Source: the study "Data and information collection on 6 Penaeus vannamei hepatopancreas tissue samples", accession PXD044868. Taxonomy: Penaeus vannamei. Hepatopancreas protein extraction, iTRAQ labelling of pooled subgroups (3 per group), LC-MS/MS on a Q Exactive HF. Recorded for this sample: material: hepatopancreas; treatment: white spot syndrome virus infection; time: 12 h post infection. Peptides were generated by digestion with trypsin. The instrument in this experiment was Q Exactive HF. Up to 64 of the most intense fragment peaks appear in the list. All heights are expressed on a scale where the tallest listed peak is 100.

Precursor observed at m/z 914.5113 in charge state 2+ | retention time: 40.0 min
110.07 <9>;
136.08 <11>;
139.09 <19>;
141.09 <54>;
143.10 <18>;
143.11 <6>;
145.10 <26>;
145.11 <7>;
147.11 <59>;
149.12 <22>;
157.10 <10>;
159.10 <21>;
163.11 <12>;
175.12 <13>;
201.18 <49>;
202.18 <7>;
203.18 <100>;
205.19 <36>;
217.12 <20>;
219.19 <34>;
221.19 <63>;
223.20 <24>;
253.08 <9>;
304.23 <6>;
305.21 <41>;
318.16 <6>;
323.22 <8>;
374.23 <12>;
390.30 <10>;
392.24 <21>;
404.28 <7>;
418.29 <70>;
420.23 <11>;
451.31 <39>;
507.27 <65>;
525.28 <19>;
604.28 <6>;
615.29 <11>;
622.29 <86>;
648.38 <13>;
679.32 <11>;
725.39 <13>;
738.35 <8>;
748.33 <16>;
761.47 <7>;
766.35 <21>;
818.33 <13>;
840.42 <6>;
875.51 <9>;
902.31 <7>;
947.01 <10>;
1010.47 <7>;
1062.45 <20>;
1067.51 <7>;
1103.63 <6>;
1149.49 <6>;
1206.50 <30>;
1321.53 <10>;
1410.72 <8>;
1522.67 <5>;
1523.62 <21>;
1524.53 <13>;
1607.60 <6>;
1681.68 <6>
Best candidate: (+304.21)-ITELNLDNC(+57.02)K(+304.21)
Confidence in the match: very high
Elemental formula: C64[13C]14H134N20[15N]2O25S; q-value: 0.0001; Precursor neutral mass: 1827.008 Da
Fragment matches:
m/z 390.30: a1
m/z 418.29: b1
m/z 451.31: y1
m/z 525.28: y6-H2O++
m/z 648.38: b3
m/z 725.39: y3
m/z 761.47: b4
m/z 840.42: y4
m/z 875.51: b5
m/z 1103.63: b7
m/z 1410.72: y9